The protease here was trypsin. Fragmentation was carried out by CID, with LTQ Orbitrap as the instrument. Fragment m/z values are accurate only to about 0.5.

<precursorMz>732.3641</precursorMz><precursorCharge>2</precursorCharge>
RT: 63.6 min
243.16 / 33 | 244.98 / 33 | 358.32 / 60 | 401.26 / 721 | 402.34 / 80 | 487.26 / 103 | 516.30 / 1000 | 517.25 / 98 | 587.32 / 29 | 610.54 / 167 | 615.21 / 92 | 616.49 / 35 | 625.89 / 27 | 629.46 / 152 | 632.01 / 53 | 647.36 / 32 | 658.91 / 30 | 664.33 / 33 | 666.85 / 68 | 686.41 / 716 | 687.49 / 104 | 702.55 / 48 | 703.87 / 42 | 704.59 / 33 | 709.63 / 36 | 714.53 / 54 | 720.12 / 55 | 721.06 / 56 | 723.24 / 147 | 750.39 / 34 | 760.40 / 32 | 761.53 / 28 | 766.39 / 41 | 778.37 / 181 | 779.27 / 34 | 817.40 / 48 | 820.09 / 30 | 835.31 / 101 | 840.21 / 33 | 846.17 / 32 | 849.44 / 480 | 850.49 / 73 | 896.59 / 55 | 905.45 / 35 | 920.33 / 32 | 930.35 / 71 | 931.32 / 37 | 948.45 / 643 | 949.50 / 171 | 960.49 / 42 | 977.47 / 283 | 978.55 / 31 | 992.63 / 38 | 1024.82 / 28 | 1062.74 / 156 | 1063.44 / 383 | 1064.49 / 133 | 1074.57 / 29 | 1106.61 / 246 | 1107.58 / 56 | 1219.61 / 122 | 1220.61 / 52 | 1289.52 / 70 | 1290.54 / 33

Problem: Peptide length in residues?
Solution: It contains 12 residues.

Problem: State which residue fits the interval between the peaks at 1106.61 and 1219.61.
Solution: For a gap of 113.00, the match is leucine or isoleucine (L/I), with residue mass 113.08.

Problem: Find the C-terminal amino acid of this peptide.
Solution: R = arginine.

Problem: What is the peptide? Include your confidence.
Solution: MLLEQYGLDPER, near certain

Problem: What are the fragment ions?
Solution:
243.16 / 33 ? | 244.98 / 33 ? | 358.32 / 60 b3 | 401.26 / 721 y3 | 402.34 / 80 y3 13C | 487.26 / 103 b4 | 516.30 / 1000 y4 | 517.25 / 98 y4 13C | 587.32 / 29 a5 | 610.54 / 167 y10 2+ | 615.21 / 92 b5 | 616.49 / 35 ? | 625.89 / 27 ? | 629.46 / 152 y5 | 632.01 / 53 ? | 647.36 / 32 ? | 658.91 / 30 ? | 664.33 / 33 ? | 666.85 / 68 y11 2+ | 686.41 / 716 y6 | 687.49 / 104 y6 13C | 702.55 / 48 ? | 703.87 / 42 ? | 704.59 / 33 ? | 709.63 / 36 ? | 714.53 / 54 ? | 720.12 / 55 ? | 721.06 / 56 ? | 723.24 / 147 parent-H2O 2+ | 750.39 / 34 a6 | 760.40 / 32 b6-H2O | 761.53 / 28 ? | 766.39 / 41 ? | 778.37 / 181 b6 | 779.27 / 34 b6 13C | 817.40 / 48 b7-H2O | 820.09 / 30 ? | 835.31 / 101 b7 | 840.21 / 33 ? | 846.17 / 32 ? | 849.44 / 480 y7 | 850.49 / 73 y7 13C | 896.59 / 55 ? | 905.45 / 35 ? | 920.33 / 32 ? | 930.35 / 71 ? | 931.32 / 37 ? | 948.45 / 643 b8 | 949.50 / 171 b8 13C | 960.49 / 42 y8-NH3 | 977.47 / 283 y8 | 978.55 / 31 y8 13C | 992.63 / 38 ? | 1024.82 / 28 ? | 1062.74 / 156 ? | 1063.44 / 383 b9 | 1064.49 / 133 b9 13C | 1074.57 / 29 ? | 1106.61 / 246 y9 | 1107.58 / 56 y9 13C | 1219.61 / 122 y10 | 1220.61 / 52 y10 13C | 1289.52 / 70 b11 | 1290.54 / 33 b11 13C

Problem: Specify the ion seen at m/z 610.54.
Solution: m/z: 610.54 | Ion: y10 2+ | Description: the last 10 residues (LEQYGLDPER), charge 2+

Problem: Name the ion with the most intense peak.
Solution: The annotation at m/z 516.30 is y4, which stands for the last 4 residues (DPER), charge 1+.

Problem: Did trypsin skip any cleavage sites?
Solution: No, none.

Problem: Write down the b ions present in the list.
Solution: b3, b4, b5, b6, b7, b8, b9 and b11.